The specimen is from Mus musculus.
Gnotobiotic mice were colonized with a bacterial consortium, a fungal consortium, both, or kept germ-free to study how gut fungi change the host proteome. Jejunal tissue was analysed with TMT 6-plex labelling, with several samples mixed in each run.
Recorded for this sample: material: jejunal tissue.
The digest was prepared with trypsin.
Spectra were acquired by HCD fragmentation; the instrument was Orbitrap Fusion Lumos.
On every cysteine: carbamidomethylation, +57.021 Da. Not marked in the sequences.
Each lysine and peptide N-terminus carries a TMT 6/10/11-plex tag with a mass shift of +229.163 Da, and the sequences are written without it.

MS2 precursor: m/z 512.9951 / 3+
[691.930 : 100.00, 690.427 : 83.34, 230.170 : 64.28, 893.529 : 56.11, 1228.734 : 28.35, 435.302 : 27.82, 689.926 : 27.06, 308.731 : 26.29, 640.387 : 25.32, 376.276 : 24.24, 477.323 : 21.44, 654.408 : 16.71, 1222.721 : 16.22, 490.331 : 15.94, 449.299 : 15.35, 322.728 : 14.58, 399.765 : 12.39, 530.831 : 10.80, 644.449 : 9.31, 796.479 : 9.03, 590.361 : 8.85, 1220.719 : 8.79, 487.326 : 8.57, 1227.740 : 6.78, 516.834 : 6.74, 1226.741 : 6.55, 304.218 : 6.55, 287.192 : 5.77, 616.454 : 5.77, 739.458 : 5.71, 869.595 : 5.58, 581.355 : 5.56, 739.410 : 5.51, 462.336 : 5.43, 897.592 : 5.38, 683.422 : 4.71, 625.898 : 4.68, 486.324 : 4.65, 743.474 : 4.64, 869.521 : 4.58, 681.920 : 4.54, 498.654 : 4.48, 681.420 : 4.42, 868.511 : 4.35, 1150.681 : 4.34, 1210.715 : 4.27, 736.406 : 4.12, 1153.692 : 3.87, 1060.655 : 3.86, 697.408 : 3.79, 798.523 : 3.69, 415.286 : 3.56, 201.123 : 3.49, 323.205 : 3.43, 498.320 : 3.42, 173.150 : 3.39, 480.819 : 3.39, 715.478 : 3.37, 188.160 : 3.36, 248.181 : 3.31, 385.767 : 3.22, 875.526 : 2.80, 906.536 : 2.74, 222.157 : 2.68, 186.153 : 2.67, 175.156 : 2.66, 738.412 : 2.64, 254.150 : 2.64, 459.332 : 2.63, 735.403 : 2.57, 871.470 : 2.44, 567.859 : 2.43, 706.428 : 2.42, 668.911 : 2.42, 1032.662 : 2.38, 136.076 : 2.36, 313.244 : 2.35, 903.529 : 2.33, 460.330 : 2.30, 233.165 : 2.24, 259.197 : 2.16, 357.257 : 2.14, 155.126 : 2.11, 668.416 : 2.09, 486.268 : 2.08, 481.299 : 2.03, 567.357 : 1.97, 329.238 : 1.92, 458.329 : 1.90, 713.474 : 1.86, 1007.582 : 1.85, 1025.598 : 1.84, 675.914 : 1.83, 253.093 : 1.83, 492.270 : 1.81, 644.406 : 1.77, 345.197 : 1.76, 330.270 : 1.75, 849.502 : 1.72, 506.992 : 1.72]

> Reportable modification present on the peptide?
No, none to report.

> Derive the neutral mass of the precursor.
1535.963 Da, the result of (m/z minus 1.00728) times 3.

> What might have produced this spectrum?
1. GKPGVYTK | 99%

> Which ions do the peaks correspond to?
cleaved tag = 230.170 | y6 = 893.529 | y3 = 640.387 | y1 = 376.276 | y2 = 477.323 | b5^2 = 449.299 | b2^2 = 322.728 | b4^2 = 399.765 | b6^2 = 530.831 | b2 = 644.449 | y5 = 796.479 | b1 = 287.192 | a2 = 616.454 | y4 = 739.458 | a5 = 869.595 | b7^2 = 581.355 | b5 = 897.592 | y7^2 = 625.898 | b6 = 1060.655 | b4 = 798.523 | y6-H2O = 875.526 | int. PGV = 254.150 | a6 = 1032.662 | Imm-Y = 136.076 | a1 = 259.197 | parent-H2O^3 = 506.992

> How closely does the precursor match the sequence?
Referenced to the computed m/z of 512.9954, the error is -0.6 ppm.